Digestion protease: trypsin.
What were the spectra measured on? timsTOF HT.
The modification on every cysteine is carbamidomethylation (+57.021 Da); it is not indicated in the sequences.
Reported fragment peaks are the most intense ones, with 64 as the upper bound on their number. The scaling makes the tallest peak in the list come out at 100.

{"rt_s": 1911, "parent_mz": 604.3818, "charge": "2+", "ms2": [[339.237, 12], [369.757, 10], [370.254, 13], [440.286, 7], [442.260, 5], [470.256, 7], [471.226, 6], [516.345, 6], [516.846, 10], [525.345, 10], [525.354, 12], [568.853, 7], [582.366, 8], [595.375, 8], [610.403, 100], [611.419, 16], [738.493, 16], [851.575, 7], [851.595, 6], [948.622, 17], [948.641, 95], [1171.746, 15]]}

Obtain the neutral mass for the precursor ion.
A neutral mass of 1206.749 Da follows from (m/z − 1.00728) × 2.

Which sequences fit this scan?
ASTPLKPIKPR
Confidence: 99%
Not ruled out: none

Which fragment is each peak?
| m/z | ion |
|---|---|
| 610.403 | y5 |
| 738.493 | y6 |
| 369.757 | y6 2+ |
| 851.575 | y7 |
| 948.641 | y8 |
| 525.345 | y9 2+ |
| 568.853 | y10 2+ |
| 470.256 | b5 |
| 516.345 | y9-H2O 2+ |
| 595.375 | precursor-H2O 2+ |
| 339.237 | internal PLK |
| 440.286 | internal TPLK |

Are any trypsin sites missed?
Zero.

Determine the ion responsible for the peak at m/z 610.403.
m/z 610.403 = y5; the last 5 residues (PIKPR), charge 1+.

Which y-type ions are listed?
y5, y6, y7, y8, y9 and y10.